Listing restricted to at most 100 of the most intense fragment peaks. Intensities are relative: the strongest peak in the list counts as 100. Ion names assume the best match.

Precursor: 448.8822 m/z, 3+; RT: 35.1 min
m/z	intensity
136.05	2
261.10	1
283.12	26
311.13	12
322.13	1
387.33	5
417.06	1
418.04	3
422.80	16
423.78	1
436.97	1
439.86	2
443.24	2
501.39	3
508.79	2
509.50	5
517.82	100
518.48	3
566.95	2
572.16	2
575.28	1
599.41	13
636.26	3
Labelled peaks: y6(2+) 387.33, y7(2+) +A 422.80, y8(2+) +W(kyn) 517.82, y9(2+) +Y 599.41, b2 +FY 311.13, b3 +W(kyn) 501.39, a2 283.12, precursor-H2O(3+) 443.24
Call: FYW(kyn)APTREDR, high
Modified residues: oxidation to kynurenine on W3; Molecular formula: C61H85N17O18; Monoisotopic mass: 1343.6258 Da; Backbone bonds with an ion: 4 of 9; Neutral mass: 1343.625 Da

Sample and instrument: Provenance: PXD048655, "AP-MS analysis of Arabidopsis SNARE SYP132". This sample is of Arabidopsis thaliana origin. Experimental condition: material: plasma membrane fraction, GFP-trap co-immunoprecipitate. Enzymatic digestion was performed using trypsin. Instrument and fragmentation method: LTQ Orbitrap Elite, CID. Fragments were measured at unit resolution, so match them within 0.5 m/z.